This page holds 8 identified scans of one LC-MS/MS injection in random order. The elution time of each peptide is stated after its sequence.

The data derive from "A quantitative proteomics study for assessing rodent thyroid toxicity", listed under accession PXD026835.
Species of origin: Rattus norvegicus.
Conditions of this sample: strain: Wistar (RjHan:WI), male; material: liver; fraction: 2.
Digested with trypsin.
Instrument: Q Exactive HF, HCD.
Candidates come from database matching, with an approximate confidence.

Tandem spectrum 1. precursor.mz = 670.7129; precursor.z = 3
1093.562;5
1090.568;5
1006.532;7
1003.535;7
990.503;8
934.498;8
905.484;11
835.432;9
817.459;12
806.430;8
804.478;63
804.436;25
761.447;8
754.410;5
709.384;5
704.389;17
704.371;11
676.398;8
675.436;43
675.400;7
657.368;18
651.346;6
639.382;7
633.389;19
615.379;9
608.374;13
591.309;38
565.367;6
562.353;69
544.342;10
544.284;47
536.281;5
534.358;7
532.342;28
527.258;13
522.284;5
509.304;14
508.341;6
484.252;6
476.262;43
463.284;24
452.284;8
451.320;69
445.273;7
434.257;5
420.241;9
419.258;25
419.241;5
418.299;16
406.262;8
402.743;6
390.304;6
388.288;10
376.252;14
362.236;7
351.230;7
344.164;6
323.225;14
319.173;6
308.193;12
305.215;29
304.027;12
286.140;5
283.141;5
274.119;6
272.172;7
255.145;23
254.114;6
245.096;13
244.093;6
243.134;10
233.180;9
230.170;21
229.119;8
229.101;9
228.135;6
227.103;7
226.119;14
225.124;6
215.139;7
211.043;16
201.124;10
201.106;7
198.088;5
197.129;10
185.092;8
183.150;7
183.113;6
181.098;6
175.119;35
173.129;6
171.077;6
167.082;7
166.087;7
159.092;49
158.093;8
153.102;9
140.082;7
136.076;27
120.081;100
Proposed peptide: (tmtpro)-ASVLELSTTFLPQGSR [high, 99%]
Annotation: 120.081 (immonium F); 158.093 (y(1)-17); 175.119 (y(1)); 283.141 (internal-PQG); 305.215 (tag ion); 319.173 (y(3)); 376.252 (b(1)); 445.273 (b(2)-18); 463.284 (b(2)); 527.258 (y(5)-17); 534.358 (a(3)); 544.284 (y(5)); 544.342 (b(3)-18); 562.353 (b(3)); 657.368 (y(6)); 675.436 (b(4)); 804.436 (y(7)); 804.478 (b(5)); 905.484 (y(8)); 1006.532 (y(9)); 1093.562 (y(10))
Apparently also in the isolation window: (tmtpro)-NLTQC(cam)SWLLDGFPR, 3+, precursor 671.02. Ions: 272.172 (y(2)); 419.241 (y(3)); 476.262 (y(4)); 532.342 (b(2)); 633.389 (b(3)); 704.371 (y(6)); 761.447 (b(4)); 817.459 (y(7)); 1003.535 (y(8)); 1090.568 (y(9))
tR = 102.7 min

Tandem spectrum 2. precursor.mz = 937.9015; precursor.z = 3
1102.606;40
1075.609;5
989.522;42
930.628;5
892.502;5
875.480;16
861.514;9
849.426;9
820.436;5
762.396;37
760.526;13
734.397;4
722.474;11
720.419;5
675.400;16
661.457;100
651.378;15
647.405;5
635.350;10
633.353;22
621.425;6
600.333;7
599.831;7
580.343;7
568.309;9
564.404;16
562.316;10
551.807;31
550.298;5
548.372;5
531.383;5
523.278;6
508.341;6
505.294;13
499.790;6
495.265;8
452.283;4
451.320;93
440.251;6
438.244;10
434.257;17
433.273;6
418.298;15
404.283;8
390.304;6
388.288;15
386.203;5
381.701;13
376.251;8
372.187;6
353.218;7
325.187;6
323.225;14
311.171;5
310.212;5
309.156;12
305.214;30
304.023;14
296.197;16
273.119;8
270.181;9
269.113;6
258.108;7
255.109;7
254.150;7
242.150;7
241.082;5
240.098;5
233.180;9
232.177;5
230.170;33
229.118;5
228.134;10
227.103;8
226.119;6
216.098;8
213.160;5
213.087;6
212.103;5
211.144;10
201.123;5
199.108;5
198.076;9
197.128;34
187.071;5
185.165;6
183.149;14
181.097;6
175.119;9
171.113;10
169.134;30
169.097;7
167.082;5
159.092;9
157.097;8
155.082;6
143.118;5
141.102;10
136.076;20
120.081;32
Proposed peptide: (tmtpro)-EAQELNLPVVGSQLVGLVPLK(tmtpro) [high, 99%]
Annotation: 255.109 (internal-GSQ-18); 270.181 (internal-LVG); 273.119 (internal-GSQ); 296.197 (internal-PVV); 305.214 (tag ion); 310.212 (internal-LPV); 325.187 (internal-NLP); 353.218 (internal-PVVG); 372.187 (internal-VGSQ); 386.203 (internal-GSQL); 434.257 (b(1)); 440.251 (internal-PVVGS); 451.320 (y(1)); 505.294 (b(2)); 564.404 (y(2)); 568.309 (internal-PVVGSQ); 633.353 (b(3)); 661.457 (y(3)); 734.397 (a(4)); 760.526 (y(4)); 762.396 (b(4)); 875.480 (b(5)); 930.628 (y(6)); 989.522 (b(6)); 1102.606 (b(7))
tR = 114.3 min

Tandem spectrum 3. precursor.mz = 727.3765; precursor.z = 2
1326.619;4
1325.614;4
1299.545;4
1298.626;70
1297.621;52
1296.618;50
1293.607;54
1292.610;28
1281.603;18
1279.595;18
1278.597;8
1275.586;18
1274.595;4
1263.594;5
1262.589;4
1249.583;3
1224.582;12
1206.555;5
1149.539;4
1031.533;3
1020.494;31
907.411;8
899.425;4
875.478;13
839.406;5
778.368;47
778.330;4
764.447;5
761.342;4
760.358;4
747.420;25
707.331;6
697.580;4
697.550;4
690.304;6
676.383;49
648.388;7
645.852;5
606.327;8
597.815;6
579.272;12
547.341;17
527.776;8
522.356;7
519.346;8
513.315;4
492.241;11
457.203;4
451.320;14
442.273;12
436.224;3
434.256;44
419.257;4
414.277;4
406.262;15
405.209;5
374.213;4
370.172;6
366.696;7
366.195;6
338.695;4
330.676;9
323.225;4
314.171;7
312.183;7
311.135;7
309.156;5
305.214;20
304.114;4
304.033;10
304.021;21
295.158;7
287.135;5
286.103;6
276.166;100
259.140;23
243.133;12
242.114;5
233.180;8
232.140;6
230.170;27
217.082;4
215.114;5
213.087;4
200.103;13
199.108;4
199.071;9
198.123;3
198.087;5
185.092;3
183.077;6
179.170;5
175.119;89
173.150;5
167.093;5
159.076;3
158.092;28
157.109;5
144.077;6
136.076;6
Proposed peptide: (tmtpro)-ELEAQSSETR [high, 99%]
Annotation: 157.109 (y(1)-18); 158.092 (y(1)-17); 175.119 (y(1)); 199.071 (internal-SE-18); 200.103 (internal-AQ); 217.082 (internal-SE); 243.133 (internal-LE); 259.140 (y(2)-17); 276.166 (y(2)); 286.103 (internal-SSE-18); 287.135 (internal-AQS); 304.114 (internal-SSE); 305.214 (tag ion); 314.171 (internal-LEA); 405.209 (y(3)); 406.262 (a(1)); 434.256 (b(1)); 492.241 (y(4)); 519.346 (a(2)); 547.341 (b(2)); 579.272 (y(5)); 648.388 (a(3)); 676.383 (b(3)); 690.304 (y(6)-17); 707.331 (y(6)); 747.420 (b(4)); 760.358 (y(7)-18); 761.342 (y(7)-17); 778.368 (y(7)); 875.478 (b(5)); 907.411 (y(8)); 1020.494 (y(9)); 1031.533 (b(7)-18)
tR = 34.8 min

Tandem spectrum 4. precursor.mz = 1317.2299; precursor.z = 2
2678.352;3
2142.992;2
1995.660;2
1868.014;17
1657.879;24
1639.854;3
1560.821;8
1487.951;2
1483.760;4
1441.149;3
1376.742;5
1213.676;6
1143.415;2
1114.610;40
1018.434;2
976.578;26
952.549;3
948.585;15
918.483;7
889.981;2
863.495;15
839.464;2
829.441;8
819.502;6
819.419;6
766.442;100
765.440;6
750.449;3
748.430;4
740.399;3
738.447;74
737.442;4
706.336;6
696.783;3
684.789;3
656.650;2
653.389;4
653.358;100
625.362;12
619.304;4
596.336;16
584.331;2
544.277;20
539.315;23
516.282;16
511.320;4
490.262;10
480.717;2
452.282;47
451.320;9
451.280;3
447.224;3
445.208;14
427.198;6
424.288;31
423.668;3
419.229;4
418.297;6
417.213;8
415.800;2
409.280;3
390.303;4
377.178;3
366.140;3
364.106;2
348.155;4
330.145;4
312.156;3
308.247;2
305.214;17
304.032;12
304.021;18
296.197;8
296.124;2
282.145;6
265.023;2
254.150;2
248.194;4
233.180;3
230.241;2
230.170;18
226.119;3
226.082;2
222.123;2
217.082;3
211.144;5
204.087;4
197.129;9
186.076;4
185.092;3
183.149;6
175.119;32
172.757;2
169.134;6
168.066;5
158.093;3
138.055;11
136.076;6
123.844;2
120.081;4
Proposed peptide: (tmtpro)-FSGGLPLPPSYVPVVLSELSDR [high, 99%]
Annotation: 120.081 (immonium F); 136.076 (immonium Y); 158.093 (y(1)-17); 169.134 (internal-VP-28); 175.119 (y(1)); 183.149 (internal-LP-28); 185.092 (internal-PS); 197.129 (internal-VP); 211.144 (internal-LP); 217.082 (internal-SE); 282.145 (internal-PPS); 296.197 (internal-VPV); 305.214 (tag ion); 330.145 (internal-PSY-18); 348.155 (internal-PSY); 377.178 (y(3)); 409.280 (internal-PVVL); 424.288 (a(1)); 445.208 (internal-PPSY); 447.224 (internal-PSYV); 452.282 (b(1)); 490.262 (y(4)); 511.320 (a(2)); 539.315 (b(2)); 544.277 (internal-PPSYV); 596.336 (b(3)); 619.304 (y(5)); 625.362 (a(4)); 653.358 (b(4)); 706.336 (y(6)); 738.447 (a(5)); 748.430 (b(5)-18); 766.442 (b(5)); 819.419 (y(7)); 829.441 (y(15)(2+)); 863.495 (b(6)); 918.483 (y(8)); 948.585 (a(7)); 976.578 (b(7)); 1114.610 (y(10)); 1213.676 (y(11)); 1376.742 (y(12)); 1560.821 (y(14)); 1639.854 (y(15)-18); 1657.879 (y(15)); 1868.014 (y(17))
tR = 118.4 min

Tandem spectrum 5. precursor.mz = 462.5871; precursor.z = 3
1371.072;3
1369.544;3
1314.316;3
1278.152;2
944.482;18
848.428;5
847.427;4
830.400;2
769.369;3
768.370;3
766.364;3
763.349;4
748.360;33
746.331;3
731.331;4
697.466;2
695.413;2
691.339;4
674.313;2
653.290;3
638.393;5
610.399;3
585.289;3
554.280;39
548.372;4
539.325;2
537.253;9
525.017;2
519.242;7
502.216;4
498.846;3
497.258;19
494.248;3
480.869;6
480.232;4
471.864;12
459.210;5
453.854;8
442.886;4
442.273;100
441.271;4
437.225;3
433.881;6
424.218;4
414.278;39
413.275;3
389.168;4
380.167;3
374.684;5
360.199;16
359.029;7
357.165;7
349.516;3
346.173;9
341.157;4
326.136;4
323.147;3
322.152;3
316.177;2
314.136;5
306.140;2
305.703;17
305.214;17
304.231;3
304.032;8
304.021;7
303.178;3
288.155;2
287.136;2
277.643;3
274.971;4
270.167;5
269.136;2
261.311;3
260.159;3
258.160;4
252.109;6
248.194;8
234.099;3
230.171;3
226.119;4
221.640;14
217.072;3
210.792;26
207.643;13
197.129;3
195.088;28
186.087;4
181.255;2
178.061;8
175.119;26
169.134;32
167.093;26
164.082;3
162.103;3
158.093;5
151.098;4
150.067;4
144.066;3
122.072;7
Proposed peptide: (tmtpro)-HPVGHGHGQR [high, 99%]
Annotation: 158.093 (y(1)-17); 167.093 (internal-GH-28); 169.134 (internal-PV-28); 175.119 (y(1)); 186.087 (internal-GQ); 195.088 (internal-GH); 197.129 (internal-PV); 221.640 (b(1)(2+)); 252.109 (internal-GHG); 270.167 (b(2)(2+)); 277.643 (y(5)(2+)); 303.178 (y(2)); 305.214 (tag ion); 323.147 (internal-HGQ); 346.173 (y(6)(2+)); 360.199 (y(3)); 374.684 (y(7)(2+)); 380.167 (internal-GHGQ); 389.168 (internal-GHGH); 414.278 (a(1)); 424.218 (y(8)(2+)); 442.273 (b(1)); 480.232 (y(4)-17); 497.258 (y(4)); 537.253 (y(5)-17); 539.325 (b(2)); 554.280 (y(5)); 585.289 (internal-PVGHGH); 610.399 (a(3)); 638.393 (b(3)); 674.313 (y(6)-17); 691.339 (y(6)); 695.413 (b(4)); 731.331 (y(7)-17); 748.360 (y(7)); 830.400 (y(8)-17); 847.427 (y(8)); 944.482 (y(9))
tR = 11.6 min

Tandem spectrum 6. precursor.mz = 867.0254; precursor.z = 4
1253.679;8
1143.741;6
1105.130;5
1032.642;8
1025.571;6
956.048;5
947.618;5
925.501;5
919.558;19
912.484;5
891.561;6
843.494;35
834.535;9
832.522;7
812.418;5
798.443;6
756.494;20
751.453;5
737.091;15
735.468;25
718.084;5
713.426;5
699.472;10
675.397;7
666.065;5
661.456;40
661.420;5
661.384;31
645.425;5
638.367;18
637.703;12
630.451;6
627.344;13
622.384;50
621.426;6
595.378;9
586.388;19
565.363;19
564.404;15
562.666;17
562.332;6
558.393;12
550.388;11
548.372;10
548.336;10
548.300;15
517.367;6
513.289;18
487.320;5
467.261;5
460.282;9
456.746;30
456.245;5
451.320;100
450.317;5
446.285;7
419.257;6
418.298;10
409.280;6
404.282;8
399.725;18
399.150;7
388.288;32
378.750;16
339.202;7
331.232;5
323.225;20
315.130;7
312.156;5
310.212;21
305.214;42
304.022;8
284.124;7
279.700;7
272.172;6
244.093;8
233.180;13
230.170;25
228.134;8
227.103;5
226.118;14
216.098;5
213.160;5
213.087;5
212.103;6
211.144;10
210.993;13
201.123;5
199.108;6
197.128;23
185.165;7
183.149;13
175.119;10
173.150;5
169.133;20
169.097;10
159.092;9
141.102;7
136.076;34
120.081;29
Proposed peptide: (tmtpro)-NELHNLLDK(tmtpro)PQLQGIPVLVLGNK(tmtpro) [high, 99%]
Annotation: 305.214 (tag ion); 310.212 (internal-IPV); 339.202 (internal-PQL); 399.725 (b(4)(2+)); 409.280 (internal-PVLV); 419.257 (b(1)); 451.320 (y(1)); 456.245 (internal-NLLD); 456.746 (b(5)(2+)); 467.261 (internal-PQLQ); 513.289 (b(6)(2+)); 548.300 (b(2)); 548.336 (y(2)-17); 562.666 (b(9)(3+)); 565.363 (y(2)); 622.384 (y(3)); 627.344 (b(8)(2+)); 637.703 (b(11)(3+)); 661.384 (b(3)); 661.420 (internal-LDK(tmtpro)); 675.397 (b(12)(3+)); 718.084 (b(13)(3+)); 735.468 (y(4)); 737.091 (b(14)(3+)); 798.443 (b(4)); 834.535 (y(5)); 843.494 (b(9)(2+)); 912.484 (b(5)); 947.618 (y(6)); 956.048 (b(11)(2+)); 1025.571 (b(6)); 1105.130 (b(14)(2+)); 1143.741 (y(8)); 1253.679 (b(8))
tR = 108.7 min

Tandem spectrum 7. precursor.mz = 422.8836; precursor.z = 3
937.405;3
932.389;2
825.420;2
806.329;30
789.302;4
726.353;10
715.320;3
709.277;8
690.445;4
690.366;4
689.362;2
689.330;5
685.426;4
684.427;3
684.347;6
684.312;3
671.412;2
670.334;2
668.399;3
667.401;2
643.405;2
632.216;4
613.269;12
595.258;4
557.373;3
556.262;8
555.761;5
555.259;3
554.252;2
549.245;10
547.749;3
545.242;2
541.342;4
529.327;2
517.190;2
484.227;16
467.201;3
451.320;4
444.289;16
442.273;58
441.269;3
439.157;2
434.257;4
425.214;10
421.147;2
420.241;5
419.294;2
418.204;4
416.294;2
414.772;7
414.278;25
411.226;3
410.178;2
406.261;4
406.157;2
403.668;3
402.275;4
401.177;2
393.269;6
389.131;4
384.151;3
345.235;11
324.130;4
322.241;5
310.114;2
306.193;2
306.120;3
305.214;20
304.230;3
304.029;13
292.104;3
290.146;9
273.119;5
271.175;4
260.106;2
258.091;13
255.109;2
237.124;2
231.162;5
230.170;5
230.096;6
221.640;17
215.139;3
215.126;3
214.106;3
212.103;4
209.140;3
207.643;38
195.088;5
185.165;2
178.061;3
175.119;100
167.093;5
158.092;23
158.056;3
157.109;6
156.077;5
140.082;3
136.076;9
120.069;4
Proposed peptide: (tmtpro)-RPC(cam)MQDR [high, 99%]
Annotation: 157.109 (y(1)-18); 158.092 (y(1)-17); 175.119 (y(1)); 231.162 (b(1)(2+)); 271.175 (b(2)-17(2+)); 273.119 (y(2)-17); 290.146 (y(2)); 305.214 (tag ion); 389.131 (internal-PC(cam)M); 401.177 (y(3)-17); 403.668 (y(6)(2+)); 418.204 (y(3)); 517.190 (internal-PC(cam)MQ); 541.342 (b(2)-17); 549.245 (y(4)); 632.216 (internal-PC(cam)MQD); 709.277 (y(5)); 789.302 (y(6)-17); 806.329 (y(6))
tR = 20.3 min

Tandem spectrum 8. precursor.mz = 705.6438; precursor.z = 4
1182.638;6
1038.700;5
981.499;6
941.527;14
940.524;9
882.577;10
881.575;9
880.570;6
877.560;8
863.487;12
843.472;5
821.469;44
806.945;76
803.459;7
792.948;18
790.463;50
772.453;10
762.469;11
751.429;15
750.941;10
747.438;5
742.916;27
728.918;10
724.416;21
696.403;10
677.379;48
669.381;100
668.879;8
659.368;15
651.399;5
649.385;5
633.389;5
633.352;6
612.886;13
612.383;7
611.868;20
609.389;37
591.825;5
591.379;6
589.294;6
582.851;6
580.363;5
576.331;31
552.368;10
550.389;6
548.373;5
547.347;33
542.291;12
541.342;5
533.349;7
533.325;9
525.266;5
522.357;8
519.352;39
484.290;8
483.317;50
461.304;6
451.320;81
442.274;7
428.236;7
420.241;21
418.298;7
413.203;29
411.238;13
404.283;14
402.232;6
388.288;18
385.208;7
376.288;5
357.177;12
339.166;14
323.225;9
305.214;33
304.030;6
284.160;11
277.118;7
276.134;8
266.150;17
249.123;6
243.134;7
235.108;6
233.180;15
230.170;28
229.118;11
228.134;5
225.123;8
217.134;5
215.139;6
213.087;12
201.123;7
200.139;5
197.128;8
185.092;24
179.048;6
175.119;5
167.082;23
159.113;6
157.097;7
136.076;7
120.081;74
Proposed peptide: (tmtpro)-DLK(tmtpro)QEDFQLLC(cam)PDGTK(tmtpro) [high, 99%]
Annotation: 120.081 (immonium F); 185.092 (internal-PD-28); 213.087 (internal-PD); 276.134 (internal-FQ); 305.214 (tag ion); 402.232 (y(5)-18(2+)); 411.238 (y(5)(2+)); 420.241 (b(1)); 451.320 (y(1)); 483.317 (b(3)(2+)); 533.325 (b(2)); 547.347 (b(4)(2+)); 552.368 (y(2)); 591.379 (y(3)-18); 609.389 (y(3)); 611.868 (b(5)(2+)); 659.368 (y(9)-18(2+)); 669.381 (b(6)(2+)); 724.416 (y(4)); 742.916 (b(7)(2+)); 803.459 (y(5)-18); 806.945 (b(8)(2+)); 821.469 (y(5)); 863.487 (b(9)(2+)); 940.524 (precursor(3+)); 981.499 (y(6))
tR = 84.3 min